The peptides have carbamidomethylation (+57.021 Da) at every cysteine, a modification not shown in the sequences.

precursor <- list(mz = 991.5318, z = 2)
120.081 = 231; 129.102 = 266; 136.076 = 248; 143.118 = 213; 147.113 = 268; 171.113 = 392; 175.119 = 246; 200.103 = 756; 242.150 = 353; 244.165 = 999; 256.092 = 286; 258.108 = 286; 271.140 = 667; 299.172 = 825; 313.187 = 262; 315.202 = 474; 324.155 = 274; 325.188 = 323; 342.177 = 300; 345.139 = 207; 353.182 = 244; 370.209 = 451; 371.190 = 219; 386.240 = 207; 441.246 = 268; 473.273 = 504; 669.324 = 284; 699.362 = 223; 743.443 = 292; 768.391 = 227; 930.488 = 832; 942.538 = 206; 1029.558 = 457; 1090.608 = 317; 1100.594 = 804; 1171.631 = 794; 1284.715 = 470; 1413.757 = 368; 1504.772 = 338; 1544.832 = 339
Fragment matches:
y1 +K: 147.113
y2 +P: 244.165
y3 +A: 315.202
y4 +A: 386.240
y5 +S: 473.273
y9: 930.488
y10 +V: 1029.558
y11 +A: 1100.594
y12 +A: 1171.631
y13 +L: 1284.715
y14 +E: 1413.757
b2 +VA: 171.113
b3 +Q: 299.172
b4 +A: 370.209
b5 +A: 441.246
y1-H2O: 129.102
b4-NH3: 353.182
a2: 143.118
internal AQ: 200.103
internal QL: 242.150
internal QE: 258.108
internal AQA: 271.140
internal AQAA: 342.177
internal SEQ: 345.139
internal QEL: 371.190
Candidate peptides:
- VAQAAQELAAVSEQLSAAPK, 0.99
Precursor error: +0.5 ppm; Intensity explained: 74%; Cleavages seen: 15 of 19; Neutral mass: 1981.049 Da; Stretches of unproven order: V1-A2, S12-L15

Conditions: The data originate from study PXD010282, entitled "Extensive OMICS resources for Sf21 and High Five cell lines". Organisms in this study: Spodoptera frugiperda and Trichoplusia ni. Sample details: strain: Sf21; material: cells; extract: tryptic peptides, high pH reversed-phase prefractionated; method: MaxQuant Andromeda peak list, HCD FTMS. The peptides result from digestion with trypsin. Where isotope peaks gave a fragment's charge, it was converted to its singly charged m/z.